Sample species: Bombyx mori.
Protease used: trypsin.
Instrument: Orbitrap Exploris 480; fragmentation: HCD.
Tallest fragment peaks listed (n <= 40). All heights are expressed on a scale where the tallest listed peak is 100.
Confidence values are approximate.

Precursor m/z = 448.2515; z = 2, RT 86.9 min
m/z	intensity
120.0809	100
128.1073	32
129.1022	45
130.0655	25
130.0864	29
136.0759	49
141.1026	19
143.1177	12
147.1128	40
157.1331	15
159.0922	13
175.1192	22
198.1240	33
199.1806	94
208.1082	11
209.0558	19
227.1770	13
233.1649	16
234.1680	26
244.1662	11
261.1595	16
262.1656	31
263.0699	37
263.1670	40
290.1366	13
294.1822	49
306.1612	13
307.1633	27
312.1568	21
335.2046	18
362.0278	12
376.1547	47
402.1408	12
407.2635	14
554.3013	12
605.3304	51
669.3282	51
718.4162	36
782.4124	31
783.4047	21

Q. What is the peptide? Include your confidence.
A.
1) LLDM[+15.9949]IFK (confidence 99%)

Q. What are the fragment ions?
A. 147.11 (y1); 294.18 (y2); 407.26 (y3); 554.30 (y4); 669.33 (y5); 782.41 (y6); 227.18 (b2); 129.10 (y1-H2O); 130.09 (y1-NH3); 605.33 (y5-CH4SO); 718.42 (y6-CH4SO); 199.18 (a2); 376.15 (internal-LDM[+15.9949]); 120.08 (imm F)

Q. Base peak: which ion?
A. The peak at m/z 120.0809 is the ion imm F, which here means the immonium ion of phenylalanine.

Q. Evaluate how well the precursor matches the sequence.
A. m/z calculated: 448.2515. Resulting error: 0.0 ppm.